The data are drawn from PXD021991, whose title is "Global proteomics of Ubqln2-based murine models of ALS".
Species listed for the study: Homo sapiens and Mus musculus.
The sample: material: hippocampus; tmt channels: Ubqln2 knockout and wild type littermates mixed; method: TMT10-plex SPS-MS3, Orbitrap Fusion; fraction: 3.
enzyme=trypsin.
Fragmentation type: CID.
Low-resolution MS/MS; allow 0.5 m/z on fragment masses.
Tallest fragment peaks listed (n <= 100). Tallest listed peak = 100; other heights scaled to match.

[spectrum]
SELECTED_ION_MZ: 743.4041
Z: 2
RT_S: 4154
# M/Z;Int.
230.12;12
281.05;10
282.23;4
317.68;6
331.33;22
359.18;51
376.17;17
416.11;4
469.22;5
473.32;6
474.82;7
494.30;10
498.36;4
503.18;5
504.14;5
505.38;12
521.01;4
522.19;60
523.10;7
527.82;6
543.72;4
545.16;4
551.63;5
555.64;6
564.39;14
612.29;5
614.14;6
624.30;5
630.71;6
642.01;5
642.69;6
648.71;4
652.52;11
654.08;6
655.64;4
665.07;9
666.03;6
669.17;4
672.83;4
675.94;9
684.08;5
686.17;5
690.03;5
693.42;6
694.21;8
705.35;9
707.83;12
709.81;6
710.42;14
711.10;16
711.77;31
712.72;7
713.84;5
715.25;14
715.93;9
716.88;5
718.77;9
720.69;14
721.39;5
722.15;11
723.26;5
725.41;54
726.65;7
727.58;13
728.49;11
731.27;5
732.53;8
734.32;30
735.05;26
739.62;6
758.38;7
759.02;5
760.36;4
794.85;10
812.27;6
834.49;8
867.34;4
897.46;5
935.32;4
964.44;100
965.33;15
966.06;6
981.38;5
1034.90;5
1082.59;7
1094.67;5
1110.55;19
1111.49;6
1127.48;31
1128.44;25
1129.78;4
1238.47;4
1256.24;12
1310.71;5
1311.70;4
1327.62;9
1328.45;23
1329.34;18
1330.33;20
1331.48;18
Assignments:
359.18	b1
376.17	y1
494.30	a2
505.38	y2
522.19	b2
523.10	b2 isotope
564.39	y7^2+
721.39	y4-H2O
734.32	prec-H2O^2+
834.49	b5
867.34	y5
964.44	y6
965.33	y6 isotope
981.38	b6
1110.55	b7
1111.49	b7 isotope
1127.48	y7
1128.44	y7 isotope
Call: [TMT6plex]-EYPQSFEK[TMT6plex]
Probability: 0.99
Calculated mass: 1484.7917 Da
Intensity explained: 37%
Cleavages seen: 6 of 7
Precursor neutral mass: 1484.794 Da
Order not shown by the fragments: Q4-S5